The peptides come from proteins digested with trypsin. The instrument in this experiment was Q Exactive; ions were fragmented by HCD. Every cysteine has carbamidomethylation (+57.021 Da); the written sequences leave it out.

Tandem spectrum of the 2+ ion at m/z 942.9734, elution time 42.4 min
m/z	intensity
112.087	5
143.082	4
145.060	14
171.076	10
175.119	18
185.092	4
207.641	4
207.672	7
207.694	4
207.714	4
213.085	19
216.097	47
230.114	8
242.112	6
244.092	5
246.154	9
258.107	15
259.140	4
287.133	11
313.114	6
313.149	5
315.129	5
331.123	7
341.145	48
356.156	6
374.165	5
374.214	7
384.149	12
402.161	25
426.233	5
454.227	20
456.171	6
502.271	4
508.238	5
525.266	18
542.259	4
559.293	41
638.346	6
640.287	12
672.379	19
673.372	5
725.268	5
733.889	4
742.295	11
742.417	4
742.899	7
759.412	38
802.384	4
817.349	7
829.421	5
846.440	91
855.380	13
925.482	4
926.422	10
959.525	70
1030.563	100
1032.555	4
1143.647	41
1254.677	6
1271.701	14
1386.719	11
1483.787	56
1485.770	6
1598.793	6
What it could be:
#1 SGAADPDQLALSSLGQQAR | 0.99
Theoretical neutral mass: 1883.9337 Da; Mass error: -0.8 ppm; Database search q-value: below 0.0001
Annotated peaks: 112.09 [immonium R-NH3], 143.08 [internal AA], 145.06 [b2], 175.12 [y1], 185.09 [internal DP-CO], 213.09 [internal DP], 216.10 [b3], 244.09 [internal DQ], 246.15 [y2], 258.11 [internal AAD], 259.14 [a4], 287.13 [b4], 315.13 [internal GAAD], 341.15 [internal PDQ], 374.17 [a5], 374.21 [y3], 384.15 [b5-H2O], 402.16 [b5], 454.23 [internal PDQL], 456.17 [internal DPDQ], 502.27 [y4], 525.27 [internal PDQLA], 542.26 [y5-NH3], 559.29 [y5], 638.35 [internal PDQLAL], 672.38 [y6], 725.27 [b8-NH3], 733.89 [y14-NH3++], 742.30 [b8], 759.41 [y7], 829.42 [y8-NH3], 846.44 [y8], 855.38 [b9], 926.42 [b10], 959.53 [y9], 1030.56 [y10], 1143.65 [y11], 1254.68 [y12-NH3], 1271.70 [y12], 1386.72 [y13], 1483.79 [y14], 1598.79 [y15]